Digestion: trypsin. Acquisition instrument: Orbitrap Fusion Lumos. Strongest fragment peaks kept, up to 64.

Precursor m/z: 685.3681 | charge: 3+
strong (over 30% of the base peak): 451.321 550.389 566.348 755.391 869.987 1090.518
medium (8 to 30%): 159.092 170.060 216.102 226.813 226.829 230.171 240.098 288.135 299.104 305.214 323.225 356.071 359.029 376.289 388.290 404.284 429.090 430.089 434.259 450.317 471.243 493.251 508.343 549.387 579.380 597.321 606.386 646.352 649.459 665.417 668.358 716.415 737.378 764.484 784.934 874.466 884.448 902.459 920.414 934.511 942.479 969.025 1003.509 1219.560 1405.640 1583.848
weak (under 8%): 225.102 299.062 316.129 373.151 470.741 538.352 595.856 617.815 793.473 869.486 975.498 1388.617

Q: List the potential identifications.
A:
* WEGITRPYSAEDVVK[+304.2071], 0.99

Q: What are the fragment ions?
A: 159.092 imm. W, 288.135 a2, 305.214 cleaved tag, 316.129 b2, 373.151 b3, 451.321 y1, 493.251 b8-H2O^2, 550.389 y2, 649.459 y3, 764.484 y4, 784.934 y11^2, 869.987 y13^2, 934.511 y14^2, 1003.509 b8, 1388.617 b12-NH3, 1405.640 b12

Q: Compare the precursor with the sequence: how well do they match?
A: By calculation the m/z is 685.3674, which means an error of +1.0 ppm.